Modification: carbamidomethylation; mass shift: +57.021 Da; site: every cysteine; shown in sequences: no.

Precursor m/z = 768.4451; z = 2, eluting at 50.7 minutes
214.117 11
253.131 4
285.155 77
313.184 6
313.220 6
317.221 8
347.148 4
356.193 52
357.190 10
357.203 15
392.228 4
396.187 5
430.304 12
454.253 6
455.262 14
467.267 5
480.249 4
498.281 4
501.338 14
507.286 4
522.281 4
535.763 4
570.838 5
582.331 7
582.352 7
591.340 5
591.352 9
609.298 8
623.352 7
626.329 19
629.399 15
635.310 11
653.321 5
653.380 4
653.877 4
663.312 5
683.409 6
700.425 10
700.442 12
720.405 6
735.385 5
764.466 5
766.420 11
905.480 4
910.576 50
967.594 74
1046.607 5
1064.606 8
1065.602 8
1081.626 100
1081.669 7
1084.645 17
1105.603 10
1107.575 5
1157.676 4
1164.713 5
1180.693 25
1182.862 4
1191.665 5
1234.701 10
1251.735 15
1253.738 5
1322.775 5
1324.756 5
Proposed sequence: (carb)-AVAAVNGPIAQALIGK
P(correct): 0.90
Not ruled out: none close
PTMs: carbamylation on the N-terminus | Molecular formula: C68H118N20O20 | Explained intensity: 69% | Organism: Escherichia coli | Observed mass: 1534.876 Da
Marked peaks:
b2: 214.117
b3: 285.155
y3: 317.221
b4: 356.193
y4: 430.304
b5: 455.262
y5: 501.338
y12-NH3²⁺: 582.352
b7-NH3: 609.298
b7: 626.329
y6: 629.399
y14-NH3²⁺: 653.380
y14-NH3²⁺ M+1: 653.877
y7-NH3: 683.409
y7: 700.442
y9: 910.576
y10: 967.594
y11-NH3: 1064.606
y11-NH3 M+1: 1065.602
y11: 1081.626
y12: 1180.693
y13-NH3: 1234.701
y13: 1251.735
y14: 1322.775

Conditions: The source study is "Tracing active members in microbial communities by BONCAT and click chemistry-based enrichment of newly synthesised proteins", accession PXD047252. Organisms in this study: Saccharomyces cerevisiae and Escherichia coli str. K-12 substr. W3110. Experimental condition: extract: newly synthesised protein eluate (amino acid-blocked streptavidin beads). Proteins were digested with trypsin. Spectrometer: Bruker Daltonics timsTOF series.